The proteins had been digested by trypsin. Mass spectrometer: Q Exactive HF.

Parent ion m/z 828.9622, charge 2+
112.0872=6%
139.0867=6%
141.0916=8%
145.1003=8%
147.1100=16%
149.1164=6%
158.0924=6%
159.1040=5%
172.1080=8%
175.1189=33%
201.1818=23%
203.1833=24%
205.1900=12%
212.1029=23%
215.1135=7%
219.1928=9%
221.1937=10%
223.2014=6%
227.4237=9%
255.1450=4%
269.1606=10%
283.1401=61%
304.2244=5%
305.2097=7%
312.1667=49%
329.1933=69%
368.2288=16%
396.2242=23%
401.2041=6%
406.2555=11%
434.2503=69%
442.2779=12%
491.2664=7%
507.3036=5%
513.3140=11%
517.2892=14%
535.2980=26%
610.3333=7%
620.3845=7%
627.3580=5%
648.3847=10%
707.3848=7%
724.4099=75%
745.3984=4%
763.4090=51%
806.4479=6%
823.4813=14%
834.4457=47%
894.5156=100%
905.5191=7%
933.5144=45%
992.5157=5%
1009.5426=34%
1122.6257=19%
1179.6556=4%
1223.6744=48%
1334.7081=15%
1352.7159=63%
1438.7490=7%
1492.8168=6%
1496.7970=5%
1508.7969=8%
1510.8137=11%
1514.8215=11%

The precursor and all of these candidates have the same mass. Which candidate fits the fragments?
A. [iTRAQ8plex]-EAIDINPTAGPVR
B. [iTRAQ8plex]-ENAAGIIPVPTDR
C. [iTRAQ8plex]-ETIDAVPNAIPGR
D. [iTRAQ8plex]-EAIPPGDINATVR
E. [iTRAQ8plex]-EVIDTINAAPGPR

[iTRAQ8plex]-ETIDAVPNAIPGR, candidate C. Matched b and y ions by option: 3 for A, 3 for B, 17 for C, 3 for D and 4 for E.

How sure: very high, 99%
Fragment annotation: 112.0872 = R-NH3 immonium | 158.0924 = y1-NH3 | 175.1189 = y1 | 212.1029 = int PN | 215.1135 = y2-NH3 | 283.1401 = int PNA | 312.1667 = y3-NH3 | 329.1933 = y3 | 396.2242 = int PNAI | 401.2041 = int TIDA | 406.2555 = a1 | 434.2503 = b1 | 442.2779 = y4 | 507.3036 = a2 | 513.3140 = y5 | 517.2892 = b2-H2O | 535.2980 = b2 | 610.3333 = y6-NH3 | 627.3580 = y6 | 648.3847 = b3 | 707.3848 = y7-NH3 | 724.4099 = y7 | 745.3984 = b4-H2O | 763.4090 = b4 | 806.4479 = y8-NH3 | 823.4813 = y8 | 834.4457 = b5 | 894.5156 = y9 | 905.5191 = a6 | 933.5144 = b6 | 992.5157 = y10-NH3 | 1009.5426 = y10 | 1122.6257 = y11 | 1223.6744 = y12